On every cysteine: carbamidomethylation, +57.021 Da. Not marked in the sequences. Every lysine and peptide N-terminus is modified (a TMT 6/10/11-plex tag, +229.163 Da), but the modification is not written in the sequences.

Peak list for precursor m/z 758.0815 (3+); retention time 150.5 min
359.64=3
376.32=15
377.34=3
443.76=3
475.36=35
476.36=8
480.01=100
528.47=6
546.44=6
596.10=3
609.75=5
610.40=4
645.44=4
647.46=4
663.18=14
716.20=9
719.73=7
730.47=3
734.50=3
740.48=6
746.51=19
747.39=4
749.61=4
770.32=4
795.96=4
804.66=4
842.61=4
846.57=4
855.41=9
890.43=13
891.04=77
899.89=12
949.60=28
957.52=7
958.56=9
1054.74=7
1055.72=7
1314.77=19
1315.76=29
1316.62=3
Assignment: RFNVPDPYPDSTLVGLPR
Confidence: 90%
Could also be: none found
Calculated monoisotopic mass: 2271.2215 Da; Precursor mass error: +0.5 ppm; Share of listed intensity explained: 24%; Backbone bonds with an ion: 7 of 17; Protein: G patch domain-containing protein 1 (GPATCH1, Q9BRR8); Taxon: Homo sapiens; Observed mass: 2271.223 Da; Residues the ladder does not order: R1-N3, P5-D6, S11-R18
Annotation: 1315.76 -> b9+, 746.51 -> b4+, 1314.77 -> y12+, 716.20 -> b10++, 958.56 -> b6+, 1055.72 -> b7+, 957.52 -> y9+, 1054.74 -> y10+, 804.66 -> y15-H2O++, 842.61 -> y8+, 647.46 -> b3+, 747.39 -> b4+ 13C, 1316.62 -> b9+ 13C

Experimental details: Derived from Homo sapiens. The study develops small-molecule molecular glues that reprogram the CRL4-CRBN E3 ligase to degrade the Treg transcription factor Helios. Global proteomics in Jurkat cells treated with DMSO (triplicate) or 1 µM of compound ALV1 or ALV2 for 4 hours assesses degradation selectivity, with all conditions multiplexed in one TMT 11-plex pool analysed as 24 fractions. Conditions of this sample: run type: fraction series; strain: Jurkat; material: cells; health: T-cell acute lymphoblastic leukemia cell line; time: 4 hours; tmt channels: vehicle (DMSO) x3, ALV1 1 µM, ALV2 1 µM; fraction: 11. Proteins were subjected to digestion with trypsin. Measured on Orbitrap Fusion Lumos (CID). Fragment m/z values are accurate only to about 0.5.